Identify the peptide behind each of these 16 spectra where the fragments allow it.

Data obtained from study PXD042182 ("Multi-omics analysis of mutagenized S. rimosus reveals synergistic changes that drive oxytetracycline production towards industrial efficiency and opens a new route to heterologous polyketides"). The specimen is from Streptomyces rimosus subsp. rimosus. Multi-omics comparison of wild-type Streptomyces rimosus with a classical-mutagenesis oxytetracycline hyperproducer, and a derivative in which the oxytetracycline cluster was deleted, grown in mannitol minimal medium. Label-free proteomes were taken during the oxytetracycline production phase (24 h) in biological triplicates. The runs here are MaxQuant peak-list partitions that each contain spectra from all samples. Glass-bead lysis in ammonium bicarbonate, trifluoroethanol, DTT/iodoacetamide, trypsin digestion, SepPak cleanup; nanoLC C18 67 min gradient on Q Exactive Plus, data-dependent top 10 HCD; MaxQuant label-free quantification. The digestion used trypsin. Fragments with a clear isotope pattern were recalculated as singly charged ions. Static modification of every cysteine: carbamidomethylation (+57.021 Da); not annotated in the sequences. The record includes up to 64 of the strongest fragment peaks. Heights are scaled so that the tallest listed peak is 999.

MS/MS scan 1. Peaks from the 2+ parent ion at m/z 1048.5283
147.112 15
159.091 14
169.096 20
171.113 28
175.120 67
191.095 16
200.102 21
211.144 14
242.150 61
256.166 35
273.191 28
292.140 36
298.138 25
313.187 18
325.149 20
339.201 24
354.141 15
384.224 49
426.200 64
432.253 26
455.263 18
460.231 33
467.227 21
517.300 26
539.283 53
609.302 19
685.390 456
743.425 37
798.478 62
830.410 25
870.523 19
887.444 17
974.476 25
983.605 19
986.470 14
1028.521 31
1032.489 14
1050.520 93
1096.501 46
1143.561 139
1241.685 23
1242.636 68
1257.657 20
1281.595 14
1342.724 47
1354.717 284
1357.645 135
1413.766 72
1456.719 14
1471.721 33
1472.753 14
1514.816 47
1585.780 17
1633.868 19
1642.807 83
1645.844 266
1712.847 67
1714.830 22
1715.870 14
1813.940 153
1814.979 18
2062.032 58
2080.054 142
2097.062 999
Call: AALQAGNLDVDDDIPAEQIK [99%]
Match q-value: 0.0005 | Order taken from the database: A1-L3, G6-L8, P15-A16, E17-I19
Peak identities: y1 147.112, y4 517.300, y6 685.390, y7 798.478, y9 1028.521, y10 1143.561, y11 1242.636, y12 1357.645, y16 1712.847, b3 256.166, b4 384.224, b5 455.263, b7-17 609.302, b11-18 1050.520, internal PAE 298.138, internal ALQ 313.187, internal PAEQ 426.200, internal PAEQI 539.283

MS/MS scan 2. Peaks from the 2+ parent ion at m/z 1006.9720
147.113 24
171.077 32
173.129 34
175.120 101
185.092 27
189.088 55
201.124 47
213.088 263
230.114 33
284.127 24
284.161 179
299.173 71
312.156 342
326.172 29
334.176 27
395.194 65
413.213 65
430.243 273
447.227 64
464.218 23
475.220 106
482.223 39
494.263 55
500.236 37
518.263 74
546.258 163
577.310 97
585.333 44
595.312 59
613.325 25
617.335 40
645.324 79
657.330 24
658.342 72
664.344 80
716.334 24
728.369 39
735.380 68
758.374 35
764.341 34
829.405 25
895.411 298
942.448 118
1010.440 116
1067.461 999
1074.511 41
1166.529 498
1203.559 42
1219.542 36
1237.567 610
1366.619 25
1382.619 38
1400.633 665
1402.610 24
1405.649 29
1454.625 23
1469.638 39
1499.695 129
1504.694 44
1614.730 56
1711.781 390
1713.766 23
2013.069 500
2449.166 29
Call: LGQM[Oxidation]LSYEGGPVNWDMAK as its M+1 isotope [30%]
Peak identities: y1 147.113, y4 464.218, y6 764.341, y10 1074.511, y11 1203.559, y12 1366.619, y15 1713.766, b3 299.173, y2-17 201.124, y8-18 942.448, y9-18^2+ 500.236

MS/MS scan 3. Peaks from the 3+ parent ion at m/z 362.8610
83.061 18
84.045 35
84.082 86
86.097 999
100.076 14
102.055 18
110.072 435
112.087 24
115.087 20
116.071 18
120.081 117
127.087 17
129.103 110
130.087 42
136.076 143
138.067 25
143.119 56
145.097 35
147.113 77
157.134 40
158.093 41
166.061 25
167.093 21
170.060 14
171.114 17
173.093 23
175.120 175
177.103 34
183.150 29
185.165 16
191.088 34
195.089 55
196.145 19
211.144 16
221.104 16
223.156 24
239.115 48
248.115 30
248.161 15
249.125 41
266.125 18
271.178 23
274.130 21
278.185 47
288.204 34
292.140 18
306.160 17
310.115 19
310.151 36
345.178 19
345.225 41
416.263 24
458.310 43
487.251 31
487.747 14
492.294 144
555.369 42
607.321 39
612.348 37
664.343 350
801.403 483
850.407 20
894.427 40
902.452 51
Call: IATHGDGFLR [99%]
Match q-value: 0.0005 | Order taken from the database: G7-F8
Peak identities: y1 175.120, y2 288.204, y4 492.294, y5 607.321, y6 664.343, y7 801.403, y8 902.452, y9^2+ 487.251, y1-17 158.093, y2-17 271.178, a2 157.134, internal AT-28 145.097, internal HG-28 167.093, internal AT 173.093, internal HG 195.089, internal TH-18 221.104, internal TH 239.115, internal ATH-18 292.140, internal HGD 310.115, internal ATH 310.151, Imm-L/I 86.097, Imm-H 110.072, Imm-R-17 112.087, Imm-F 120.081

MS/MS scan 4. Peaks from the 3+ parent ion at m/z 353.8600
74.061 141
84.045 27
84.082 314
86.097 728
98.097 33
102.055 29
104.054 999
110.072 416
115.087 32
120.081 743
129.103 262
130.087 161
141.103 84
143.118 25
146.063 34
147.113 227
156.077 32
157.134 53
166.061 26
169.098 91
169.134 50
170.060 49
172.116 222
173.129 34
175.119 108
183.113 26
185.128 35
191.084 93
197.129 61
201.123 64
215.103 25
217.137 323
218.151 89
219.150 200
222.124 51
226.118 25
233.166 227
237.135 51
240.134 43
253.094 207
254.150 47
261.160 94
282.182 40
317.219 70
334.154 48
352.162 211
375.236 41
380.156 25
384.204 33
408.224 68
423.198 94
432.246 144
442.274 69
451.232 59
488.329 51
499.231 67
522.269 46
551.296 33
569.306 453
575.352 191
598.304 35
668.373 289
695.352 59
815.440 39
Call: MLFVHDVAK [99%]
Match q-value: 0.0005 | Order taken from the database: M1-L2
Peak identities: y1 147.113, y1^2+ 74.061, y2 218.151, y3 317.219, y4 432.246, y5 569.306, y6 668.373, y7 815.440, y7^2+ 408.224, y1-18 129.103, y1-17 130.087, y2-17 201.123, y5-18 551.296, a2 217.137, internal DV 215.103, internal LF-28 233.166, internal VH 237.135, internal HD 253.094, internal LF 261.160, internal VHD 352.162, internal FVH 384.204, internal HDVA 423.198, internal VHDV 451.232, internal FVHD 499.231, Imm-K-17 84.082, Imm-L/I 86.097, Imm-M 104.054, Imm-H 110.072, Imm-F 120.081

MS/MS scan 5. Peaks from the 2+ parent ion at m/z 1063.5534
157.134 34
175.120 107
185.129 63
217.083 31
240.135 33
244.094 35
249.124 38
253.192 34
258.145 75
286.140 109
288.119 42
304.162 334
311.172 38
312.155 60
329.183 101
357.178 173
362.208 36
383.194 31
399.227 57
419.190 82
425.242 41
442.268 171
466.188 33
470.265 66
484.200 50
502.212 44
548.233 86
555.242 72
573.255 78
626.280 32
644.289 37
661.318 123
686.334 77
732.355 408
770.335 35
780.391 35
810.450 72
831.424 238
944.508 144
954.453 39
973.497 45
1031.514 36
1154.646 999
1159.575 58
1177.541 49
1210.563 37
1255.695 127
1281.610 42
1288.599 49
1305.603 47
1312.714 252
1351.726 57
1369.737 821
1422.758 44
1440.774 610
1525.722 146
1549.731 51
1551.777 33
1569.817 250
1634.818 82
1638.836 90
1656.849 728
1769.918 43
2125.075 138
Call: LAN[Deamidated]GISEAGGTPLLVALEDER [98%]
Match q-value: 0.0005 | Order taken from the database: L1-A2, N3-G4, P12-L13
Peak identities: y1 175.120, y2 304.162, y3 419.190, y4 548.233, y5 661.318, y6 732.355, y7 831.424, y8 944.508, y10 1154.646, y11 1255.695, y12 1312.714, y13 1369.737, y14 1440.774, y15 1569.817, y16 1656.849, b2 185.129, b4 357.178, b5 470.265, b7 686.334, y5-17 644.289, y13-18 1351.726, y14-18 1422.758, y16-18 1638.836, b11-18 954.453, a2 157.134, a4 329.183, a5 442.268, internal SE 217.083, internal GIS-18 240.135, internal AN[Deamidated]G 244.094, internal GIS 258.145, internal N[Deamidated]GI 286.140, internal SEA 288.119

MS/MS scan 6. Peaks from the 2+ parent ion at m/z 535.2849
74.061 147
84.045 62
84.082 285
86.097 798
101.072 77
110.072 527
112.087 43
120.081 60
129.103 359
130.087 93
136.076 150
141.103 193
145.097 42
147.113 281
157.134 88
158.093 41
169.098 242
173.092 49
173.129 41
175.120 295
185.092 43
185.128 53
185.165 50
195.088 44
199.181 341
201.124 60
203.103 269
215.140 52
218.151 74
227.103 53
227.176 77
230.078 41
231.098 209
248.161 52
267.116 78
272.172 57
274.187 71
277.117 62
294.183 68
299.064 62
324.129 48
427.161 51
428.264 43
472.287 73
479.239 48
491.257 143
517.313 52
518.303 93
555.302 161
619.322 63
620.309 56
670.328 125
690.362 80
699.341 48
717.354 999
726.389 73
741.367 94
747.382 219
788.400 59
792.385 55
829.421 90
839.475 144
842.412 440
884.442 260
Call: TELNNHLTK [60%]
Peak identities: y1 147.113, y2 248.161, y6 726.389, y7 839.475, b2 231.098, y1-18 129.103, y1-17 130.087, a1 74.061, a2 203.103, internal LNNH 479.239, Imm-E-18 84.045, Imm-K-17 84.082, Imm-L/I 86.097, Imm-H 110.072

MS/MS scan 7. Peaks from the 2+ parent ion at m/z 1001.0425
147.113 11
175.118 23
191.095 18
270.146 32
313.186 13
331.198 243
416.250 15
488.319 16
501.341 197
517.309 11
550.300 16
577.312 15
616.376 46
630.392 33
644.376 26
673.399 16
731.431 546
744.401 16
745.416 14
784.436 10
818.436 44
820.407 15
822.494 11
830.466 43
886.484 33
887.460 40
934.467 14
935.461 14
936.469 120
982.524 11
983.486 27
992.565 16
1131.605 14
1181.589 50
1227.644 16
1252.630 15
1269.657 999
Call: QLATTTKTTPQMRGITPR [35%]
Peak identities: y1 175.118, y7 830.466, b3 313.186, b11-18^2+ 577.312

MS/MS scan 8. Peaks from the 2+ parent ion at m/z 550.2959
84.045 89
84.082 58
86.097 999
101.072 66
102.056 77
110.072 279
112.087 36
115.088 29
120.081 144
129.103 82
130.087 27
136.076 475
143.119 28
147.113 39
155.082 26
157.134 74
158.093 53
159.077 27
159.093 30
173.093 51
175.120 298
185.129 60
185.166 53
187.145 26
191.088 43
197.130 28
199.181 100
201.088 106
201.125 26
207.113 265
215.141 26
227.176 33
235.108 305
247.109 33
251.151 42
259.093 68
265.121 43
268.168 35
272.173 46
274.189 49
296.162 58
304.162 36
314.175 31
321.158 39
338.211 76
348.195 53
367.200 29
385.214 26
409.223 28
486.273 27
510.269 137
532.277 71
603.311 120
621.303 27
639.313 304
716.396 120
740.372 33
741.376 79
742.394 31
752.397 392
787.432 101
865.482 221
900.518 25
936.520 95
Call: YAIIETAYR [90%]
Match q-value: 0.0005 | Order taken from the database: A7-Y8
Peak identities: y1 175.120, y3 409.223, y4 510.269, y5 639.313, y6 752.397, y7 865.482, y8 936.520, b2 235.108, b3 348.195, y1-17 158.093, y2-17 321.158, y5-18 621.303, a2 207.113, internal TA-18 155.082, internal AI-28 157.134, internal TA 173.093, internal AI 185.129, internal II-28 199.181, internal II 227.176, Imm-E-18 84.045, Imm-L/I 86.097, Imm-E 102.056, Imm-R-17 112.087, Imm-Y 136.076

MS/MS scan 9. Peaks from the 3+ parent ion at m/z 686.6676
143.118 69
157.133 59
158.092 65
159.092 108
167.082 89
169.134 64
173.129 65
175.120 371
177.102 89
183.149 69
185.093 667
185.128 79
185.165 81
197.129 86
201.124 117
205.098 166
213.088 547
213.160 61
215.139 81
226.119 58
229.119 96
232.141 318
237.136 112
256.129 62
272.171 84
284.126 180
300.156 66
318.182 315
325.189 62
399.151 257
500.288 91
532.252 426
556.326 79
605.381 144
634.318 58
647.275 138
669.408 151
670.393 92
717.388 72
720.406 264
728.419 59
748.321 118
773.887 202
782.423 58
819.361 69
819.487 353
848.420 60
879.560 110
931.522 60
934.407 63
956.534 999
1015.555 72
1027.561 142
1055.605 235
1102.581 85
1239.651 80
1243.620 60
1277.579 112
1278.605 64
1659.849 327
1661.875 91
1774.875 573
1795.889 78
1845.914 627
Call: [Delta:H(2)C(2)]-DAADILRPVFDATDGQDGR [90%]
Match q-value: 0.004 | Order taken from the database: D1-A2, L6-R7, P8-D11, G15-D17
Peak identities: y1 175.120, y2 232.141, y5 532.252, y6 647.275, y7 748.321, y8 819.361, y12 1277.579, y14^2+ 773.887, y15 1659.849, y16 1774.875, y17 1845.914, b2 213.088, b3 284.126, b4 399.151, b11 1239.651, y1-17 158.092, a2 185.093, a3 256.129, internal PV-28 169.134, internal PV 197.129, internal DI-28 201.124, internal DI 229.119, internal ADI 300.156

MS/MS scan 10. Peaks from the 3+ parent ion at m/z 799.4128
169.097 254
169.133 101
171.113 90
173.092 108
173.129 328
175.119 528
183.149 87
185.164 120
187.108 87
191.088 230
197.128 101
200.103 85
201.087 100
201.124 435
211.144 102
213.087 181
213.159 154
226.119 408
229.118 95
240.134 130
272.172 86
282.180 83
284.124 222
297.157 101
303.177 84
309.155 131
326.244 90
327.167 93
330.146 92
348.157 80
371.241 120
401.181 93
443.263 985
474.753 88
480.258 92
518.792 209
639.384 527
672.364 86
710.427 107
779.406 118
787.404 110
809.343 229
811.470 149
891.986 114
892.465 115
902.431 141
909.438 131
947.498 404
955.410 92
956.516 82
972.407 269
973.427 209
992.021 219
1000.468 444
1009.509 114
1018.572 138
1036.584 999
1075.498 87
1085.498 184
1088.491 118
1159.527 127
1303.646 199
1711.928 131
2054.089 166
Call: VLLLVGDQ[Deamidated]AEVVADADDATEPVR [60%] / VLLLVGDQAEVVADADDATEPVR as its M+1 isotope [30%]
Either deamidation, or the instrument picked a heavier isotope.
Peak identities for the leading candidate: y1 175.119, y3 371.241, y6 672.364, y7 787.404, y8 902.431, y10 1088.491, y11 1159.527, b2 213.159, b3 326.244, a2 185.164

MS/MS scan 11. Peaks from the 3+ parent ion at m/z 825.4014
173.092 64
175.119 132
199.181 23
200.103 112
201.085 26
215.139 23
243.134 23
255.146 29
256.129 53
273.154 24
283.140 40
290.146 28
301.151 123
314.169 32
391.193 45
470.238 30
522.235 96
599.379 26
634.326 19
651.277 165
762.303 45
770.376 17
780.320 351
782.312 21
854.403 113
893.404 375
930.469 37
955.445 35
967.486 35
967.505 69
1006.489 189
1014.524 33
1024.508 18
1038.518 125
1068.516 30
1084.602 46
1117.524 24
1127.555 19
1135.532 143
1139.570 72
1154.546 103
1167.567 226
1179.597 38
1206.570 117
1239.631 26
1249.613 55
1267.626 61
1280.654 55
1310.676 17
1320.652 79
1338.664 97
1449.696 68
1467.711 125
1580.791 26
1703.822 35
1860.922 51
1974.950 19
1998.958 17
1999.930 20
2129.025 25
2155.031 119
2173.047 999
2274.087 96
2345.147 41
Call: GAATPTDRPASELAELIEEMTDR as its M+1 isotope [99%]
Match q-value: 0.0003 | Order taken from the database: G1-A2, P5-T6, P9-E12
Peak identities: y1 175.119, y2 290.146, y3 391.193, y4 522.235, y5 651.277, y6 780.320, y7 893.404, y8 1006.489, y9 1135.532, y10 1206.570, y15 1703.822, y16^2+ 930.469, y17 1974.950, y19 2173.047, y20 2274.087, y21 2345.147, b3 200.103, b4 301.151, b8 770.376, b12 1154.546, b13 1267.626, b14 1338.664, b15 1467.711, b16 1580.791, y6-18 762.303, y9-18 1117.524, y19-18 2155.031, b4-18 283.140, b13-18 1249.613, b14-18 1320.652, b15-18 1449.696, b19-18^2+ 967.486, a4 273.154, a13 1239.631, a14 1310.676, internal AT 173.092, internal EL-28 215.139, internal EL 243.134, internal PAS 256.129, internal ELA 314.169, internal PTDR 470.238

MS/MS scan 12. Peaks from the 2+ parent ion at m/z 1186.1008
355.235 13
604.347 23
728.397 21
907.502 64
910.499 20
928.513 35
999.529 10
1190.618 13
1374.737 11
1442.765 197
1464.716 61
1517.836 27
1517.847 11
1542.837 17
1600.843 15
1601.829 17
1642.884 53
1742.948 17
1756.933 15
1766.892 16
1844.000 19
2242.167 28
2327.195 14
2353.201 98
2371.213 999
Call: EWVAERPELAPADVGFSLATGR [90%]
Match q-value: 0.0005 | Order taken from the database: W2-E5, P7-E8, L9-A10, P11-D13, V14-F16, S17-R22
Peak identities: y6 604.347, y9 907.502, y12 1190.618, y14 1374.737, y16 1600.843, y17 1756.933, y21 2242.167, b13 1464.716, parent 2371.213

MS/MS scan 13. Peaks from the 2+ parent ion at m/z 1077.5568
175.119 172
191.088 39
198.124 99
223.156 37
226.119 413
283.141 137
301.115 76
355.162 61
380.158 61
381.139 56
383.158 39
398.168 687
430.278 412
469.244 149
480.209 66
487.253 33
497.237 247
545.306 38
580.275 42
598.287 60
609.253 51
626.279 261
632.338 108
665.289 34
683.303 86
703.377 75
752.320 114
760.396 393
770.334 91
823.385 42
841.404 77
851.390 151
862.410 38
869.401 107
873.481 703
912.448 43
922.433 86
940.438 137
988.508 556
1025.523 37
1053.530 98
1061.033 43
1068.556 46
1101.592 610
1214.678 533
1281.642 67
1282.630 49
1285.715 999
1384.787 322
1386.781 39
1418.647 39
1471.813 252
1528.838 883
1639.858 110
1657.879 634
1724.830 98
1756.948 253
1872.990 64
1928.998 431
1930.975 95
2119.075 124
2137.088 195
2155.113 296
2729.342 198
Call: PQGDVEGSVALLDLGASDAALR [99%]
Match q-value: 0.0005 | Order taken from the database: P1-Q2, A19-L21
Peak identities: y1 175.119, y4 430.278, y5 545.306, y6 632.338, y7 703.377, y8 760.396, y9 873.481, y10 988.508, y11 1101.592, y12 1214.678, y13 1285.715, y14 1384.787, y15 1471.813, y16 1528.838, y17 1657.879, y18 1756.948, y20 1928.998, b2 226.119, b3 283.141, b4 398.168, b5 497.237, b6 626.279, b7 683.303, b8 770.334, b9 869.401, b10 940.438, b11 1053.530, b13 1281.642, b18 1724.830, y17-18 1639.858, b4-18 380.158, b4-17 381.139, b5-17 480.209, b6-17 609.253, b7-18 665.289, b8-18 752.320, b9-18 851.390, b10-18 922.433, a2 198.124, a5 469.244, a6 598.287, a9 841.404, a10 912.448, a11 1025.523, parent-18^2+ 1068.556, internal QGD 301.115

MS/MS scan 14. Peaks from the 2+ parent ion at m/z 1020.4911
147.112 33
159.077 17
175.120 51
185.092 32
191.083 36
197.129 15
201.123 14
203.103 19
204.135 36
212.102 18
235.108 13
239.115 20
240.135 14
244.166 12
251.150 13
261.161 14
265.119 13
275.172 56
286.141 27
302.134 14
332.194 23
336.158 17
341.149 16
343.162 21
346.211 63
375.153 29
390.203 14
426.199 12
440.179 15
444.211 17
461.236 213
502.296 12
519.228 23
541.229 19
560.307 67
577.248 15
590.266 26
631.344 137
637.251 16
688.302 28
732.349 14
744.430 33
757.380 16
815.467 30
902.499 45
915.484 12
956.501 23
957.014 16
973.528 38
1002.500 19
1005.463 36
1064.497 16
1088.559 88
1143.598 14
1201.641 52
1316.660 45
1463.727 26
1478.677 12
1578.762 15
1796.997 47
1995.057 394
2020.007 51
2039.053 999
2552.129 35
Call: TTTGTDFDLDASAIAVN[Deamidated]AAGK [99%]
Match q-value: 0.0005 | Order taken from the database: T3-T5
Peak identities: y1 147.112, y2 204.135, y3 275.172, y4 346.211, y5 461.236, y6 560.307, y7 631.344, y8 744.430, y9 815.467, y10 902.499, y11 973.528, y12 1088.559, y13 1201.641, y14 1316.660, y15 1463.727, y16 1578.762, b2 203.103, b6 577.248, y11-17 956.501, b2-18 185.092, b3-18 286.141, b4-18 343.162, b5-18 444.211, internal TGTD 375.153

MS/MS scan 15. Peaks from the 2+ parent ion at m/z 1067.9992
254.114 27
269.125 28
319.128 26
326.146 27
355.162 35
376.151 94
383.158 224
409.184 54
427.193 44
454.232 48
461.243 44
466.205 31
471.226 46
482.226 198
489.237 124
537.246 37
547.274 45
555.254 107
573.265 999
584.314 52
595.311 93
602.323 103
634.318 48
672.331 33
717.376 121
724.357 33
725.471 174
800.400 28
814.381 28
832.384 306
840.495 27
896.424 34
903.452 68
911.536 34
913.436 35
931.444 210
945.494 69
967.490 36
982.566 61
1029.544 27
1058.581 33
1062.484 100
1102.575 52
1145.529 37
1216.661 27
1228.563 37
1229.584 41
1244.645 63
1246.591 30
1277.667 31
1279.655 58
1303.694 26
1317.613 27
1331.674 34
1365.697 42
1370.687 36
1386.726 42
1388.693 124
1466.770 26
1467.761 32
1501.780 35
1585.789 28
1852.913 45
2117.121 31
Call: [Delta:H(2)C(2)]-EYGLIDDVMTTAAGVPGGGGTGA [40%]
Peak identities: y8 573.265, y9 672.331, y11 800.400, b2 319.128, b3 376.151, b4 489.237, b5 602.323, b7 832.384, b8 931.444, b9 1062.484, y8-18 555.254, b4-18 471.226, b5-18 584.314, b8-18 913.436, b10-18 1145.529, b12-18 1317.613, a4 461.243, a8 903.452, internal PGGG 269.125, internal PGGGG 326.146, internal PGGGGT 427.193

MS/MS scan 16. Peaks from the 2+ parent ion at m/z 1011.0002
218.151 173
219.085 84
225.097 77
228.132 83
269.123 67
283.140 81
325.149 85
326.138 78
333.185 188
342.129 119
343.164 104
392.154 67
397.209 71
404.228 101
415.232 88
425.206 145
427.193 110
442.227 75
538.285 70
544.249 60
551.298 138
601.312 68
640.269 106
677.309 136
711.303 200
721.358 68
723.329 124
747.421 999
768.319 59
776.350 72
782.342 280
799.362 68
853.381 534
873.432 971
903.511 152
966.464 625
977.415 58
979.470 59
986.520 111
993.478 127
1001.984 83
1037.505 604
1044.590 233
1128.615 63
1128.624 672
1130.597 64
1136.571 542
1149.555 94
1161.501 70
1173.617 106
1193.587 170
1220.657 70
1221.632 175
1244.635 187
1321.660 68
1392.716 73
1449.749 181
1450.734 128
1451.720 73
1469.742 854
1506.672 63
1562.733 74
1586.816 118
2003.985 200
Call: FATDHGFAEPLLWTTASR as its M+1 isotope [70%]
Peak identities: y3 333.185, y6 721.358, y9 1044.590, y10 1173.617, y11 1244.635, parent-17^2+ 1001.984